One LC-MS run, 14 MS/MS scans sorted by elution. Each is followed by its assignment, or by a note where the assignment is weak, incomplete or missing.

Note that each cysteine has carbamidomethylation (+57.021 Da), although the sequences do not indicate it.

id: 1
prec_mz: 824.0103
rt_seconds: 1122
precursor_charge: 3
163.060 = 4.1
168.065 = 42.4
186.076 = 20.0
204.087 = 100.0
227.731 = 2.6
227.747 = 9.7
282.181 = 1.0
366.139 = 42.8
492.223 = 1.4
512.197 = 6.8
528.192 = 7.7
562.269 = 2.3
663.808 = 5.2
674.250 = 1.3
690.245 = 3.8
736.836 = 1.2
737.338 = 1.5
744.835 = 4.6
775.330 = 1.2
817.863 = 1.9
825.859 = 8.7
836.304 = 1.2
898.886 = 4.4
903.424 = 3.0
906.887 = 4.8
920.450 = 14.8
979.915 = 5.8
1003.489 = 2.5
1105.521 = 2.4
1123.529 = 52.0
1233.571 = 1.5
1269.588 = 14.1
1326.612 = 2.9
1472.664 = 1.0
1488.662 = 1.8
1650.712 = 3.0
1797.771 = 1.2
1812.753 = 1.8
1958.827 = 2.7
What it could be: no reliable match

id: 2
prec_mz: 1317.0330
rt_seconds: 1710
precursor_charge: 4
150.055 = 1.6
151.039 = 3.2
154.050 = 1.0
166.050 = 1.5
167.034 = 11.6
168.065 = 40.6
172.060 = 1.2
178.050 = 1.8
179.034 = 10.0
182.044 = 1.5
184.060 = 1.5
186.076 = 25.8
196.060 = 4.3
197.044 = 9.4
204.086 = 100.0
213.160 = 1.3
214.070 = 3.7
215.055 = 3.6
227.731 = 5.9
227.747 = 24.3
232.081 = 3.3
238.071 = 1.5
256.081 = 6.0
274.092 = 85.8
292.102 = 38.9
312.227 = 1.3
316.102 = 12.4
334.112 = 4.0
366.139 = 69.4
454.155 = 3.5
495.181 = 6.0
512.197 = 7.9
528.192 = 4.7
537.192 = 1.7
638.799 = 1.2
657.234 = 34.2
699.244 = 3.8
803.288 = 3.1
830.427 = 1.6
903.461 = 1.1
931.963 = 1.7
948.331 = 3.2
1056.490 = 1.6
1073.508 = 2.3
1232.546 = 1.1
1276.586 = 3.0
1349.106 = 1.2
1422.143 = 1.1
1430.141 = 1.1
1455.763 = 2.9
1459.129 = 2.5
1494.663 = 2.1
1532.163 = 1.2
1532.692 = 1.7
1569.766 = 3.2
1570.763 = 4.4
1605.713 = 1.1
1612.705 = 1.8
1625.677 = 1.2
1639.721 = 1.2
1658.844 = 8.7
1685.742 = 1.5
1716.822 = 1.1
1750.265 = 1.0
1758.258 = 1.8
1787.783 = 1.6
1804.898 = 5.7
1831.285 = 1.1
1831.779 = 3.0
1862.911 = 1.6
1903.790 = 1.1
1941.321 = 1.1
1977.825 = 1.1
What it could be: {"VLVAPPSEEANTTK with an N-glycan of about 3809 Da, composition not settled": "probable"}
Identified fragments:
m/z 168.065: HexNAc-2H2O oxonium
m/z 186.076: HexNAc-H2O oxonium
m/z 204.086: HexNAc oxonium
m/z 213.160: b(2)
m/z 274.092: NeuAc-H2O oxonium
m/z 292.102: NeuAc oxonium
m/z 312.227: b(3)
m/z 366.139: HexHexNAc oxonium
m/z 512.197: HexHexNAcFuc oxonium
m/z 528.192: Hex2HexNAc oxonium
m/z 657.234: HexHexNAcNeuAc oxonium
m/z 1056.490: y(10)-NH3
m/z 1073.508: y(10)
m/z 1455.763: Y0
m/z 1658.844: Y1
m/z 1804.898: Y1+Fuc

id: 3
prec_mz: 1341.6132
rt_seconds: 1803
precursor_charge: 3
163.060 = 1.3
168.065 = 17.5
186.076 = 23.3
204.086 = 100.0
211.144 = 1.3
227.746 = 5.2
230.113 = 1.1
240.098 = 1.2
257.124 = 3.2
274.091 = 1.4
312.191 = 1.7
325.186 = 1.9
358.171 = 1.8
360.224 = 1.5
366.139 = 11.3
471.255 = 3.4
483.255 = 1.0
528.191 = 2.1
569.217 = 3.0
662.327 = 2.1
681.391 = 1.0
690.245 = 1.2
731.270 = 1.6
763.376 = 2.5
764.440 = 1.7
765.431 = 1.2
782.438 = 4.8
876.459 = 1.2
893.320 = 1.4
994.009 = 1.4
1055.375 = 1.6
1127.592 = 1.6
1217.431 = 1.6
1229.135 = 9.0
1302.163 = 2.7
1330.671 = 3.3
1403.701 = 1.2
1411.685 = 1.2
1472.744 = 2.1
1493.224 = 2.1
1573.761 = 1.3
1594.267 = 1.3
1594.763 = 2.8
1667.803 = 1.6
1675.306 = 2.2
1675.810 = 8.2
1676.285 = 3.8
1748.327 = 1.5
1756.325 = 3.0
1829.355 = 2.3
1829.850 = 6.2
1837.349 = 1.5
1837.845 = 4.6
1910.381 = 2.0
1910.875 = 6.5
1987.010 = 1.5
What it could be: {"ITQQPLTPASQVN(+1768.64)LTCQVQK": "probable"}
Identified fragments:
m/z 168.065: HexNAc-2H2O oxonium
m/z 186.076: HexNAc-H2O oxonium
m/z 204.086: HexNAc oxonium
m/z 211.144: int(PL)
m/z 230.113: int(TQ)
m/z 257.124: int(QQ)
m/z 312.191: int(PLT)
m/z 325.186: b(3)-H2O
m/z 358.171: int(TQQ)
m/z 366.139: HexHexNAc oxonium
m/z 471.255: b(4)
m/z 483.255: int(PASQV)
m/z 528.191: Hex2HexNAc oxonium
m/z 662.327: y(5)
m/z 681.391: b(6)
m/z 763.376: y(6)
m/z 782.438: b(7)
m/z 876.459: y(7)
m/z 1127.592: Y0²⁺
m/z 1229.135: Y1²⁺
m/z 1302.163: Y1+Fuc²⁺
m/z 1330.671: Y2²⁺
m/z 1403.701: Y2+Fuc²⁺
m/z 1472.744: y(13)
m/z 1573.761: Y5²⁺

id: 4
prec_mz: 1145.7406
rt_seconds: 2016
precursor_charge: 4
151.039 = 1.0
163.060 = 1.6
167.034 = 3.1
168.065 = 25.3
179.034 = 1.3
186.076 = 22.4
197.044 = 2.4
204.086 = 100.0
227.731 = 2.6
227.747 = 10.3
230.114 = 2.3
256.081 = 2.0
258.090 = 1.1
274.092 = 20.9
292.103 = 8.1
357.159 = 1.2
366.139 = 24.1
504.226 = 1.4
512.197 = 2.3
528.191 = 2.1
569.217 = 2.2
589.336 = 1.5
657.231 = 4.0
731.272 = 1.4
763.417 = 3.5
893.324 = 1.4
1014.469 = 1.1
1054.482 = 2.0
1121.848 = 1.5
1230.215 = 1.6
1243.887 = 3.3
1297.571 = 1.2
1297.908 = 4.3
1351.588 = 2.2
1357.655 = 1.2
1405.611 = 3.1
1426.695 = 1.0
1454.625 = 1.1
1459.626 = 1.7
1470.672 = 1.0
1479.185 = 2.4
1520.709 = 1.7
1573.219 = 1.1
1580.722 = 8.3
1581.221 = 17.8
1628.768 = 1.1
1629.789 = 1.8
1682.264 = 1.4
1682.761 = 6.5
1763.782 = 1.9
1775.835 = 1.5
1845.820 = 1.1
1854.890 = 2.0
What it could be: unknown

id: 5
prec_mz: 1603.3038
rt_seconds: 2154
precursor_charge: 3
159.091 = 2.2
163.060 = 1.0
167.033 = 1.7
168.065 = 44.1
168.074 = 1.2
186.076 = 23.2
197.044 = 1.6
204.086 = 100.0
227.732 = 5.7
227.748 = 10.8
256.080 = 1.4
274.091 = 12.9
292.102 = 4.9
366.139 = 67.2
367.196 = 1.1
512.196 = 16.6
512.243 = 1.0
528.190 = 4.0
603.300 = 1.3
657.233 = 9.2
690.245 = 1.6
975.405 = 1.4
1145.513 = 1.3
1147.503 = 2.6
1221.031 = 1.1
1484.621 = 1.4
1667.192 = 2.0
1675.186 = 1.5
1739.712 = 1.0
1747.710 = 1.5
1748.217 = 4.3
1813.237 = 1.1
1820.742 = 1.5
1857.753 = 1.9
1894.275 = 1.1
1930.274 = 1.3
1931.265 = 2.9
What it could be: unassigned

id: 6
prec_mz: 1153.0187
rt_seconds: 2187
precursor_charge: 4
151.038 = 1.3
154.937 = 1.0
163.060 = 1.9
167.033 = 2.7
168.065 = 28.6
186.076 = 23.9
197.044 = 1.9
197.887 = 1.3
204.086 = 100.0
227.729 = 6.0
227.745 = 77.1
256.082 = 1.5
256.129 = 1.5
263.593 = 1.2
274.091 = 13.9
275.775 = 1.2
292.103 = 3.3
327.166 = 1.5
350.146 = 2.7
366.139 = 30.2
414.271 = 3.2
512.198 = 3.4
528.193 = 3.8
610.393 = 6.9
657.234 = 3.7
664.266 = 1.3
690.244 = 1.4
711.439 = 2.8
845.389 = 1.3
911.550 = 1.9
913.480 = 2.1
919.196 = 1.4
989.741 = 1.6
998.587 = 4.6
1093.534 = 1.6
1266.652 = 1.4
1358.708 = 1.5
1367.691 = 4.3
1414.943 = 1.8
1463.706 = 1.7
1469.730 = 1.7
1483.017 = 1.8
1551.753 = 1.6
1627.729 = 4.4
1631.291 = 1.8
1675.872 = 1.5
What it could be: {"SVSVAAGDSATLNCTVSSLTPVGPIK plus an N-glycan near 2077 Da; its composition is open, taking the precursor as the M+1 isotope peak": "probable"}
Identified fragments:
m/z 168.065: HexNAc-2H2O oxonium
m/z 186.076: HexNAc-H2O oxonium
m/z 204.086: HexNAc oxonium
m/z 256.129: b(3)-H2O
m/z 366.139: HexHexNAc oxonium
m/z 414.271: y(4)
m/z 512.198: HexHexNAcFuc oxonium
m/z 528.193: Hex2HexNAc oxonium
m/z 610.393: y(6)
m/z 711.439: y(7)
m/z 845.389: b(10)
m/z 911.550: y(9)
m/z 998.587: y(10)
m/z 1367.691: Y1²⁺
m/z 1631.291: Y4²⁺

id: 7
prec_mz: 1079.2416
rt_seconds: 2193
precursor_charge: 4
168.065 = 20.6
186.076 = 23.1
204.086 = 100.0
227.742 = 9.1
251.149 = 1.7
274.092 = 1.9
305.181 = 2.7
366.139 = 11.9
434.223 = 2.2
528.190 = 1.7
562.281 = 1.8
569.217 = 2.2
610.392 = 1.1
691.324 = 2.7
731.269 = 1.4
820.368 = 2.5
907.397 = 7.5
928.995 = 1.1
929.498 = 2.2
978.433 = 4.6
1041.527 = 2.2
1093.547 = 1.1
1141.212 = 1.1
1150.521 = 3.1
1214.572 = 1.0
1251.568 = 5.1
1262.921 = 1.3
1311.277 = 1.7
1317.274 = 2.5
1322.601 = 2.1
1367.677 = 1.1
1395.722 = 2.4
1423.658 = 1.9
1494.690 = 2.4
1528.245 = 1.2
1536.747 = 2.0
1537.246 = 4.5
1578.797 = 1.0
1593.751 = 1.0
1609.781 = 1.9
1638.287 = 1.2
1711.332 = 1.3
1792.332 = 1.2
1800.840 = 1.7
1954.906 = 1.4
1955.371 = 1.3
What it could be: {"LHPN(+1444.53)VTLDGESLVATATATASEEQEGTK": "probable"}
Identified fragments:
m/z 168.065: HexNAc-2H2O oxonium
m/z 186.076: HexNAc-H2O oxonium
m/z 204.086: HexNAc oxonium
m/z 251.149: b(2)
m/z 305.181: y(3)
m/z 366.139: HexHexNAc oxonium
m/z 434.223: y(4)
m/z 528.190: Hex2HexNAc oxonium
m/z 562.281: y(5)
m/z 691.324: y(6)
m/z 820.368: y(7)
m/z 907.397: y(8)
m/z 978.433: y(9)
m/z 1141.212: Y2+Fuc³⁺
m/z 1150.521: y(11)
m/z 1251.568: y(12)
m/z 1322.601: y(13)
m/z 1423.658: y(14)
m/z 1494.690: y(15)
m/z 1536.747: Y1²⁺
m/z 1537.246: Y1²⁺ M+1
m/z 1593.751: y(16)
m/z 1609.781: Y1+Fuc²⁺
m/z 1638.287: Y2²⁺

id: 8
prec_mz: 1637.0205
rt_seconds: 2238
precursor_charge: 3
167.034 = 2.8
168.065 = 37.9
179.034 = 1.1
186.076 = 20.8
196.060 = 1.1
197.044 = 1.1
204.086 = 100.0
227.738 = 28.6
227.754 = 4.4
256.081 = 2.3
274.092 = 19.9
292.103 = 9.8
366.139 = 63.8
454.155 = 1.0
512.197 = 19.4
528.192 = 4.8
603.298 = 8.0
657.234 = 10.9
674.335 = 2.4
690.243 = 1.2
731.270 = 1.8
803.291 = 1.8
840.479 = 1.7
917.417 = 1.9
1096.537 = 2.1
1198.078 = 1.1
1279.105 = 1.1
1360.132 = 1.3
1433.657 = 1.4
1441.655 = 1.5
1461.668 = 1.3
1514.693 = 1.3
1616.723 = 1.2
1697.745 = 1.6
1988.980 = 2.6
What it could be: {"AVISLLN(+2919.04)ETMNEAPEETK via the M+1 peak": "probable"}
Identified fragments:
m/z 168.065: HexNAc-2H2O oxonium
m/z 186.076: HexNAc-H2O oxonium
m/z 204.086: HexNAc oxonium
m/z 274.092: NeuAc-H2O oxonium
m/z 292.103: NeuAc oxonium
m/z 366.139: HexHexNAc oxonium
m/z 512.197: HexHexNAcFuc oxonium
m/z 528.192: Hex2HexNAc oxonium
m/z 603.298: y(5)
m/z 657.234: HexHexNAcNeuAc oxonium
m/z 674.335: y(6)
m/z 840.479: b(8)
m/z 917.417: y(8)
m/z 1096.537: Y1²⁺
m/z 1198.078: Y2²⁺
m/z 1279.105: Y3²⁺
m/z 1360.132: Y4²⁺
m/z 1988.980: Y0

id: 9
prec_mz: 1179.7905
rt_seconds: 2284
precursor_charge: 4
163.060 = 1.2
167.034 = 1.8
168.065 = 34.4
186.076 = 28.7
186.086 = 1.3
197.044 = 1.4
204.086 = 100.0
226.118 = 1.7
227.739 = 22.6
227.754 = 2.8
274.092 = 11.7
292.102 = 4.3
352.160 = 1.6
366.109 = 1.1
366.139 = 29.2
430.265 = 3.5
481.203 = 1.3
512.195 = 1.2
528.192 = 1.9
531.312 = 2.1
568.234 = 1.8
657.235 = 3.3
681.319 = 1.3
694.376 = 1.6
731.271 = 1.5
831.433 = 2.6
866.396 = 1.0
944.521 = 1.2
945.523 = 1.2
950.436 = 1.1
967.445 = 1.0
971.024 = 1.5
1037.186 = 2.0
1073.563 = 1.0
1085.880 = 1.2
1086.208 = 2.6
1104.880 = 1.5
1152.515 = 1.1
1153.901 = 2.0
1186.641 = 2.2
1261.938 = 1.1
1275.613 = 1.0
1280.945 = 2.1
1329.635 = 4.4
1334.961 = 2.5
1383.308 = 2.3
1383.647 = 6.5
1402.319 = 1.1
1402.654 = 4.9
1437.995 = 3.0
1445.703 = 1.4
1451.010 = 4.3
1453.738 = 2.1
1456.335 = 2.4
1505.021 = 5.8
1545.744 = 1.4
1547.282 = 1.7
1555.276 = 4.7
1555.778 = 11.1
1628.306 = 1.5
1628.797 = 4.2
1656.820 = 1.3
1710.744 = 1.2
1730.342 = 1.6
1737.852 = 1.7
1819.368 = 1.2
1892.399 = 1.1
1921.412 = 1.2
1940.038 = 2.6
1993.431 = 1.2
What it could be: {"VDHESLNATPQVAMQVLEIHYTPSVK plus an N-glycan near 1810 Da; its composition is open": "probable"}
Identified fragments:
m/z 168.065: HexNAc-2H2O oxonium
m/z 186.076: HexNAc-H2O oxonium
m/z 186.086: int(NA)
m/z 204.086: HexNAc oxonium
m/z 226.118: int(PQ)
m/z 352.160: b(3)
m/z 366.139: HexHexNAc oxonium
m/z 430.265: y(4)
m/z 481.203: b(4)
m/z 512.195: HexHexNAcFuc oxonium
m/z 528.192: Hex2HexNAc oxonium
m/z 531.312: y(5)
m/z 568.234: b(5)
m/z 681.319: b(6)
m/z 694.376: y(6)
m/z 831.433: y(7)
m/z 866.396: b(8)
m/z 944.521: y(8)
m/z 945.523: y(8) M+1
m/z 967.445: b(9)
m/z 1037.186: Y1³⁺
m/z 1073.563: y(9)
m/z 1085.880: Y1+Fuc³⁺
m/z 1086.208: Y1+Fuc³⁺ M+1
m/z 1104.880: Y2³⁺
m/z 1186.641: y(10)
m/z 1453.738: Y0²⁺
m/z 1555.276: Y1²⁺
m/z 1555.778: Y1²⁺ M+1
m/z 1628.306: Y1+Fuc²⁺
m/z 1628.797: Y1+Fuc²⁺ M+1
m/z 1656.820: Y2²⁺
m/z 1737.852: Y3²⁺
m/z 1940.038: y(17)

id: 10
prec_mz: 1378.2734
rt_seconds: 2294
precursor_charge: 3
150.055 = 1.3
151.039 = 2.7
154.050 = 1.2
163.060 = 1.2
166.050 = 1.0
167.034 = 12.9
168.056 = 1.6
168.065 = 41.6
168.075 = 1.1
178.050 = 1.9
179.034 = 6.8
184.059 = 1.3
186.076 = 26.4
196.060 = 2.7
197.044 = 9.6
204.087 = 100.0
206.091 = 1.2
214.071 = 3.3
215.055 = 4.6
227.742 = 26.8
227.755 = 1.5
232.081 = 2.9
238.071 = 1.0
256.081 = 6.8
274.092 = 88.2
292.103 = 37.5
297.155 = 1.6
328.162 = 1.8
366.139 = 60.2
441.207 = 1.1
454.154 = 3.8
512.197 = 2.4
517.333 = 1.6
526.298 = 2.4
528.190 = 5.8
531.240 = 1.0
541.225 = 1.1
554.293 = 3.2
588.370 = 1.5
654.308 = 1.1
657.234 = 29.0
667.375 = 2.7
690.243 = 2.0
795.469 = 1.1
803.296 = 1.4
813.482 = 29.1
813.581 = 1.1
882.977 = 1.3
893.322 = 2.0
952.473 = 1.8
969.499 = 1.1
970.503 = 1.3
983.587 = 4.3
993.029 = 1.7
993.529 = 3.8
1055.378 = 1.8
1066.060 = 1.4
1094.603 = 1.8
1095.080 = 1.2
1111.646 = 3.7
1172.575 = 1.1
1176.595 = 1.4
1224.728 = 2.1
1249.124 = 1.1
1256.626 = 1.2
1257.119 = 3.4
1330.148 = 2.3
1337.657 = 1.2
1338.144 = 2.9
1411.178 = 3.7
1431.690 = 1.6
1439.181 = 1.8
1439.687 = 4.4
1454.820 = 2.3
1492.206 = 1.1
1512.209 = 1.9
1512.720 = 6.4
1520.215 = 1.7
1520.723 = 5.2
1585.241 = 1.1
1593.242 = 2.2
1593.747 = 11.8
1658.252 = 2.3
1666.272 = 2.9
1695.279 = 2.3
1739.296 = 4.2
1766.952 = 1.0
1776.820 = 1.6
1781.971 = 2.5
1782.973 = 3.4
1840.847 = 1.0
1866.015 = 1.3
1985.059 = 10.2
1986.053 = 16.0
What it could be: {"NN(+2350.83)VTEIQGIPGAASGLIK": "probable"}
Identified fragments:
m/z 168.065: HexNAc-2H2O oxonium
m/z 186.076: HexNAc-H2O oxonium
m/z 204.087: HexNAc oxonium
m/z 274.092: NeuAc-H2O oxonium
m/z 292.103: NeuAc oxonium
m/z 297.155: int(PGAA)
m/z 328.162: b(3)
m/z 366.139: HexHexNAc oxonium
m/z 441.207: int(PGAASG)
m/z 512.197: HexHexNAcFuc oxonium
m/z 517.333: y(5)
m/z 528.190: Hex2HexNAc oxonium
m/z 541.225: b(5)-NH3
m/z 588.370: y(6)
m/z 654.308: b(6)-NH3
m/z 657.234: HexHexNAcNeuAc oxonium
m/z 795.469: y(9)-H2O
m/z 813.482: y(9)
m/z 952.473: b(9)-NH3
m/z 969.499: b(9)
m/z 970.503: b(9) M+1
m/z 983.587: y(11)
m/z 993.029: Y1²⁺
m/z 993.529: Y1²⁺ M+1
m/z 1066.060: Y1+Fuc²⁺
m/z 1111.646: y(12)
m/z 1176.595: b(12)-H2O
m/z 1224.728: y(13)
m/z 1256.626: Y4²⁺
m/z 1257.119: Y4²⁺ M+1
m/z 1337.657: Y5²⁺
m/z 1454.820: y(15)
m/z 1781.971: Y0
m/z 1782.973: Y0 M+1
m/z 1985.059: Y1
m/z 1986.053: Y1 M+1

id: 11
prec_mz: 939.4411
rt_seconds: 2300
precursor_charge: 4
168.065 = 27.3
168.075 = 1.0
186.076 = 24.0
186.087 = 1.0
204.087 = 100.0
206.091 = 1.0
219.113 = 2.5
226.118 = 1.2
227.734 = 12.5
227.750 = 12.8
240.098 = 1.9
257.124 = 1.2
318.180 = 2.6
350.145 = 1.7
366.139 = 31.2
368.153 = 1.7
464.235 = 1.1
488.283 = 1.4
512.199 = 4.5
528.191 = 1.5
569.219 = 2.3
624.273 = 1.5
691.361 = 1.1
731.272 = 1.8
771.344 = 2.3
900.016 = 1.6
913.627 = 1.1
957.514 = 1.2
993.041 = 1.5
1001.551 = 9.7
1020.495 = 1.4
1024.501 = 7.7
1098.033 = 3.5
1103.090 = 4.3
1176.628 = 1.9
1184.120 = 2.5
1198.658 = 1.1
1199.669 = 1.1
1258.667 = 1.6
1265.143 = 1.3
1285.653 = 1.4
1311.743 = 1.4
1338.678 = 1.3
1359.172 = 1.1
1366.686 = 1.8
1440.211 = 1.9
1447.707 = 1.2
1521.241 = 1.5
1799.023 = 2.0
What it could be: {"FAVLANNNLQILNINK with an N-glycan of about 1956 Da, composition not settled": "probable"}
Identified fragments:
m/z 168.065: HexNAc-2H2O oxonium
m/z 186.076: HexNAc-H2O oxonium
m/z 186.087: int(AN)
m/z 204.087: HexNAc oxonium
m/z 219.113: b(2)
m/z 318.180: b(3)
m/z 366.139: HexHexNAc oxonium
m/z 488.283: y(4)
m/z 512.199: HexHexNAcFuc oxonium
m/z 528.191: Hex2HexNAc oxonium
m/z 900.016: Y0²⁺
m/z 957.514: b(9)
m/z 1001.551: Y1²⁺
m/z 1103.090: Y2²⁺
m/z 1184.120: Y3²⁺
m/z 1198.658: b(11)
m/z 1199.669: b(11) M+1
m/z 1265.143: Y4²⁺
m/z 1311.743: b(12)
m/z 1799.023: Y0

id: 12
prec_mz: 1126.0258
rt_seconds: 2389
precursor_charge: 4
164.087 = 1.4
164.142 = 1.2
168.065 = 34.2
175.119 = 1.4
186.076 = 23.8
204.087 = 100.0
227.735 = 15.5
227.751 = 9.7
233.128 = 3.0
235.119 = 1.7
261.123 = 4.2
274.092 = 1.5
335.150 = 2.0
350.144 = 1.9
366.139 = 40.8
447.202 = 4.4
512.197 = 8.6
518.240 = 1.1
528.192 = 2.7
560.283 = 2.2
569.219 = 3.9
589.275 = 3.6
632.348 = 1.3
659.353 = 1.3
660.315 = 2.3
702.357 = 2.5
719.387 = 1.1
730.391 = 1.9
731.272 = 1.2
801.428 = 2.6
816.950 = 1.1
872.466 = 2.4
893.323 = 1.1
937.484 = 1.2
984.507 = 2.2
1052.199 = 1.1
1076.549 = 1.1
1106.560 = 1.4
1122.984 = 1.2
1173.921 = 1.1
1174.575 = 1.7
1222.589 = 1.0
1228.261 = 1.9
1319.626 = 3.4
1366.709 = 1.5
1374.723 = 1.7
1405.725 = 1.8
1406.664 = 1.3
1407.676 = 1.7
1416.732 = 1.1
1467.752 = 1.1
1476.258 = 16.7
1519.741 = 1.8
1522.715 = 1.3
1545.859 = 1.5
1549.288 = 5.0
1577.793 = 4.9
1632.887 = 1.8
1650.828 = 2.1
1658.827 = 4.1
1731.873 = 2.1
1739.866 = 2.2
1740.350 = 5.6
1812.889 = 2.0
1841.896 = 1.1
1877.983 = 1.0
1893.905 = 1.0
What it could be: {"AAPYWIVAPHNLVLSPGENGTLICR carrying about 1753 Da of N-glycan of unsettled composition": "probable"}
Identified fragments:
m/z 168.065: HexNAc-2H2O oxonium
m/z 175.119: y(1)
m/z 186.076: HexNAc-H2O oxonium
m/z 204.087: HexNAc oxonium
m/z 233.128: int(PY-CO)
m/z 235.119: int(PH)
m/z 261.123: int(PY)
m/z 335.150: y(2)
m/z 366.139: HexHexNAc oxonium
m/z 447.202: int(PYW)
m/z 512.197: HexHexNAcFuc oxonium
m/z 518.240: int(APYW)
m/z 528.192: Hex2HexNAc oxonium
m/z 560.283: int(PYWI)
m/z 589.275: b(5)
m/z 659.353: int(PYWIV)
m/z 702.357: b(6)
m/z 719.387: y(6)
m/z 730.391: int(PYWIVA)
m/z 801.428: b(7)
m/z 816.950: b(15)²⁺
m/z 872.466: b(8)
m/z 984.507: Y1³⁺
m/z 1052.199: Y2³⁺
m/z 1374.723: Y0²⁺
m/z 1476.258: Y1²⁺
m/z 1545.859: b(14)
m/z 1549.288: Y1+Fuc²⁺
m/z 1577.793: Y2²⁺
m/z 1632.887: b(15)
m/z 1650.828: Y2+Fuc²⁺
m/z 1658.827: Y3²⁺
m/z 1739.866: Y4²⁺

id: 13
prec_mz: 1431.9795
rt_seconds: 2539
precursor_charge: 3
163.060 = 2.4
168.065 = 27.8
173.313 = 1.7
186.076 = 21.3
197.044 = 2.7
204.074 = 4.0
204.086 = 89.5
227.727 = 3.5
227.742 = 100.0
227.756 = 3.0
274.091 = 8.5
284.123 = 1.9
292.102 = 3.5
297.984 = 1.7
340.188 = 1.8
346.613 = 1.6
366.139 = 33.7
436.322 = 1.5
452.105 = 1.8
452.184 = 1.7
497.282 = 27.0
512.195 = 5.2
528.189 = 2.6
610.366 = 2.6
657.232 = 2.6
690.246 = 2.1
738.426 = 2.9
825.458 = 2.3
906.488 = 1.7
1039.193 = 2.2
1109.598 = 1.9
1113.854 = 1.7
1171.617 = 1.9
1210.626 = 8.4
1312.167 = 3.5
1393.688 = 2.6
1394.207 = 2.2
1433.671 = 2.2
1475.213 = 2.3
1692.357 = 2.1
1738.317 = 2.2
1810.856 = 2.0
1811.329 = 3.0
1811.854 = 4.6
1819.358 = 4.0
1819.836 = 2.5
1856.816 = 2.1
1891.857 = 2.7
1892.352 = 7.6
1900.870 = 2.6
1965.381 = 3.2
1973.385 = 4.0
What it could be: {"IGPGEPLELLCNVSGALPPAGR plus an N-glycan near 2077 Da; its composition is open": "probable"}
Identified fragments:
m/z 168.065: HexNAc-2H2O oxonium
m/z 186.076: HexNAc-H2O oxonium
m/z 204.086: HexNAc oxonium
m/z 284.123: int(PGE)
m/z 340.188: int(EPL)
m/z 366.139: HexHexNAc oxonium
m/z 497.282: y(5)
m/z 512.195: HexHexNAcFuc oxonium
m/z 528.189: Hex2HexNAc oxonium
m/z 610.366: y(6)
m/z 738.426: y(8)
m/z 825.458: y(9)
m/z 906.488: b(9)
m/z 1210.626: Y1²⁺
m/z 1312.167: Y2²⁺

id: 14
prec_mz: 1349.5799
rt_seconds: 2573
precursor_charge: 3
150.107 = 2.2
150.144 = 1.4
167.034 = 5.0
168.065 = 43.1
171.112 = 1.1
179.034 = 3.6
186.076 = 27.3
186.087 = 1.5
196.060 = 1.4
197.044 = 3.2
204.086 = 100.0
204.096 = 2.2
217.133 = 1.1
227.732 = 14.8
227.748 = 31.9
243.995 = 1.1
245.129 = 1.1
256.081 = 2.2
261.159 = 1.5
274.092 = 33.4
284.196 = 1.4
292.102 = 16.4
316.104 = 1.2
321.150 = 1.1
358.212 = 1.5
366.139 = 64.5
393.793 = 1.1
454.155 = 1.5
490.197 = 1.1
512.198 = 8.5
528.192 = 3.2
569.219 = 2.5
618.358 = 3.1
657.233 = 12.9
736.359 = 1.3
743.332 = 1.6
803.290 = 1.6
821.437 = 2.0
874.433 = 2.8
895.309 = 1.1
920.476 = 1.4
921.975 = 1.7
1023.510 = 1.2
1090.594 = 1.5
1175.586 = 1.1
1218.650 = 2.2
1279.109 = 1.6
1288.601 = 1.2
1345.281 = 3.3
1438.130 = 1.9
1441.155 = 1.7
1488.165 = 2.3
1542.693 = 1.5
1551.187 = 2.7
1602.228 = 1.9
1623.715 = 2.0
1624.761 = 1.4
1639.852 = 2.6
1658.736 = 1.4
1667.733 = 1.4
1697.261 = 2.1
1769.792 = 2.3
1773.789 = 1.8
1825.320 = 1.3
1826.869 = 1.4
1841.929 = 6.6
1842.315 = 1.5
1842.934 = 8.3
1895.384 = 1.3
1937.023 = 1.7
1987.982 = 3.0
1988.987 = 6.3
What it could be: {"MTQESALIFPFLNK carrying about 2408 Da of N-glycan of unsettled composition": "probable"}
Identified fragments:
m/z 168.065: HexNAc-2H2O oxonium
m/z 186.076: HexNAc-H2O oxonium
m/z 204.086: HexNAc oxonium
m/z 217.133: int(FP-CO)
m/z 245.129: int(FP)
m/z 261.159: y(2)
m/z 274.092: NeuAc-H2O oxonium
m/z 292.102: NeuAc oxonium
m/z 358.212: int(IFP)
m/z 366.139: HexHexNAc oxonium
m/z 490.197: b(4)
m/z 528.192: Hex2HexNAc oxonium
m/z 618.358: y(5)
m/z 657.233: HexHexNAcNeuAc oxonium
m/z 736.359: Y3³⁺
m/z 743.332: b(7)-H2O
m/z 874.433: b(8)
m/z 1841.929: Y1
m/z 1842.934: Y1 M+1

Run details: The digesting enzyme was trypsin. Spectra were acquired by HCD fragmentation.